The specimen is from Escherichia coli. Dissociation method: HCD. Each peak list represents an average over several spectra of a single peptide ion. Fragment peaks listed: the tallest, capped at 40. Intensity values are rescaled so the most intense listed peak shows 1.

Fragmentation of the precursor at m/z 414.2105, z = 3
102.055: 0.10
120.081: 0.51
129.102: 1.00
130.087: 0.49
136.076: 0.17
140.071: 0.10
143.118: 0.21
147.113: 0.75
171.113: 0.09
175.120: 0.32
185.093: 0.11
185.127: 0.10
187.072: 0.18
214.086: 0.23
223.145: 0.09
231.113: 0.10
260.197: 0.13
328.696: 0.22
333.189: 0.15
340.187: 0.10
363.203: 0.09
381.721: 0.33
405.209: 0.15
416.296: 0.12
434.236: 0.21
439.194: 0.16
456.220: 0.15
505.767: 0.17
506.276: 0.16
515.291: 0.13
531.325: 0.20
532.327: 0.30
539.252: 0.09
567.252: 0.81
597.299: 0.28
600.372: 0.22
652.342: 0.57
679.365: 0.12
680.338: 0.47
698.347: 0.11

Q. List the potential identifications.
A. ETGEVKYTASR (confidence 0.99)

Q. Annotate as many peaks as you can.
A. 102.055 (a1) | 136.076 (immonium Y) | 175.120 (y1) | 333.189 (y3) | 363.203 (y6^2) | 434.236 (y4) | 505.767 (y9^2) | 506.276 (y9^2 isotope) | 597.299 (y5)

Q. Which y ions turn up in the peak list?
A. y1, y3, y4, y5, y6 and y9.

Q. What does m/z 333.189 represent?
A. The annotation at m/z 333.189 is y3, which stands for the last 3 residues (ASR), charge 1+.